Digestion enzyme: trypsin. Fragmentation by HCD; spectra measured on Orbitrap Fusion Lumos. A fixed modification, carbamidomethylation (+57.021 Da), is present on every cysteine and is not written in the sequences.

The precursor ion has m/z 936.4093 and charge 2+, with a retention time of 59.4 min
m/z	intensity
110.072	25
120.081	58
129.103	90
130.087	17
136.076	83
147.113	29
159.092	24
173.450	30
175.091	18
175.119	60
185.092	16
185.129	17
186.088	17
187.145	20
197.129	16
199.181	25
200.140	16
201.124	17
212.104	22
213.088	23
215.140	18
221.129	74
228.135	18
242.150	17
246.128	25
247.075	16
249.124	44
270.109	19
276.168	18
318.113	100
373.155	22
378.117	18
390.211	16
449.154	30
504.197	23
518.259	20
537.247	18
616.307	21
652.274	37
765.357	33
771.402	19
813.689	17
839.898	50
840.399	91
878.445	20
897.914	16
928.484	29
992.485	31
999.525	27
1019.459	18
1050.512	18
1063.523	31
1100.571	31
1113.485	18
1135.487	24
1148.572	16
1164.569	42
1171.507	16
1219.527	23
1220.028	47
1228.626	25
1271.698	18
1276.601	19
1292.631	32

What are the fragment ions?
175.119 → y1 +R
276.168 → y2 +T
390.211 → y3 +N
537.247 → y4 +M(ox)
652.274 → y5 +D
765.357 → y6 +L
878.445 → y7 +L
992.485 → y8 +N
1063.523 → y9 +A
1164.569 → y10 +T
1292.631 → y11 +Q
318.113 → b3 +AMD
449.154 → b4 +M
928.484 → y8-CH4SO
999.525 → y9-CH4SO
1100.571 → y10-CH4SO
1228.626 → y11-CH4SO
175.091 → a2
378.117 → internal-MDM

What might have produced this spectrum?
1. AMDMMQTANLLDM(ox)NTR: 0.99